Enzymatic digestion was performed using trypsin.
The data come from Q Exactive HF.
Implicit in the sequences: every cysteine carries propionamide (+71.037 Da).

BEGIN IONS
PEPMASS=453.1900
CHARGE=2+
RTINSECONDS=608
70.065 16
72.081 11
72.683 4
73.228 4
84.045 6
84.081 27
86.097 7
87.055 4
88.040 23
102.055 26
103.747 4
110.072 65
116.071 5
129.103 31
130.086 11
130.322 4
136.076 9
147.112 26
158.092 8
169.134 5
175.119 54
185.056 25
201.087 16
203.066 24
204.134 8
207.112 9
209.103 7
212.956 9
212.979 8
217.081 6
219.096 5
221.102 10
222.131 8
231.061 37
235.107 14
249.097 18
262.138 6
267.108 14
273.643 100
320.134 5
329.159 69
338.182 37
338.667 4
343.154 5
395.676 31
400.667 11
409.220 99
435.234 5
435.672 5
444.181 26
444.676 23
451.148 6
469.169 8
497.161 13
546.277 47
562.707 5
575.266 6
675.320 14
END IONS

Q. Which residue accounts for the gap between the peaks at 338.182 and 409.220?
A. They sit 71.038 apart, and that matches alanine (A) (residue mass 71.037).

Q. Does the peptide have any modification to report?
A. No, none to report.

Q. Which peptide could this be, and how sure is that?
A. {"DDEHAYR": "confident"}

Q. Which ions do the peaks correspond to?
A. 84.045 immonium E-H2O; 88.040 a1; 102.055 immonium E; 110.072 immonium H; 136.076 immonium Y; 158.092 y1-NH3; 175.119 y1; 203.066 a2; 207.112 AY-CO internal; 209.103 HA internal; 231.061 b2; 235.107 AY internal; 249.097 EH-H2O internal; 267.108 EH internal; 273.643 y4++; 329.159 y5-H2O++; 338.182 y2; 395.676 y6++; 409.220 y3; 444.181 p-H2O++; 444.676 p-NH3++; 469.169 a4; 497.161 b4; 546.277 y4; 675.320 y5